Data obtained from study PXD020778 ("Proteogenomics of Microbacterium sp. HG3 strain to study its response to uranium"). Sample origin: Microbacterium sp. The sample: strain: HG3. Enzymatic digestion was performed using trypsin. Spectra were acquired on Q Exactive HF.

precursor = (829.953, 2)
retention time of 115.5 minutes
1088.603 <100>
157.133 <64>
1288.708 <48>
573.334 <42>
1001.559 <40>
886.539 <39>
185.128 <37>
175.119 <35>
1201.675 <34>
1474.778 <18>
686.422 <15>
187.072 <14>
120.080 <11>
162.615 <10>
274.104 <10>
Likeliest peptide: ALGESLSDTVLGLIDR (0.99)
PTMs: none; Formula: C71H123N19O26; Theoretical neutral mass: 1657.8887 Da; Matched intensity: 96%; Backbone bonds with an ion: 9 of 15; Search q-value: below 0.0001; Measured neutral mass: 1657.891 Da
What each peak is: {"157.133": "a2", "175.119": "y1", "185.128": "b2", "187.072": "int. GE", "274.104": "int. GES", "573.334": "y5", "686.422": "y6", "886.539": "y8", "1001.559": "y9", "1088.603": "y10", "1201.675": "y11", "1288.708": "y12", "1474.778": "y14"}